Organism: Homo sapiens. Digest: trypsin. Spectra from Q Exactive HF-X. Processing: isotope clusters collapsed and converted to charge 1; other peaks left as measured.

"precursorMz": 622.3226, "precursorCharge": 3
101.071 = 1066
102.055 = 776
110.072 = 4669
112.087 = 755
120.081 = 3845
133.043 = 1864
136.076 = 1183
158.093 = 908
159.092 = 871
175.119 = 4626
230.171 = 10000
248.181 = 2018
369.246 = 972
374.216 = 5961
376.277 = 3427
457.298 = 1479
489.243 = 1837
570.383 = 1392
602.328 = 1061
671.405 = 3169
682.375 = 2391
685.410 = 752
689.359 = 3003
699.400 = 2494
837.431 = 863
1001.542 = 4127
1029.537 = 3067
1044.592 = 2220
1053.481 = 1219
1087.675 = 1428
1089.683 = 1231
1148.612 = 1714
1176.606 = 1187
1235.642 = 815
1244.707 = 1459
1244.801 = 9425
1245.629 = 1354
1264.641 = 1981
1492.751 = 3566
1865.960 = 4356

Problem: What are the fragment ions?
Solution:
ion	m/z
y_1	175.119
y_3	374.216
y_4	489.243
y_5	602.328
y_6	689.359
y_9	1053.481
b_4	699.400
b_7	1029.537
b_8	1176.606
y_1-NH3	158.093
b_4-NH3	682.375
b_9-H2O	1245.629
a_4	671.405
a_7	1001.542
a_8	1148.612
Imm-Q	101.071
Imm-E	102.055
Imm-R-NH3	112.087
Imm-F	120.081
Imm-C(cam)	133.043
whole tag	230.171

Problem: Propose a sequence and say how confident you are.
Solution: [TMT6plex]-RPSELGC[Carbamidomethyl]FSLDAQR
Match probability: 99%

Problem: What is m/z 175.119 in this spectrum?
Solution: Peak m/z 175.119 -> y_1: the last residue (R), charge 1+.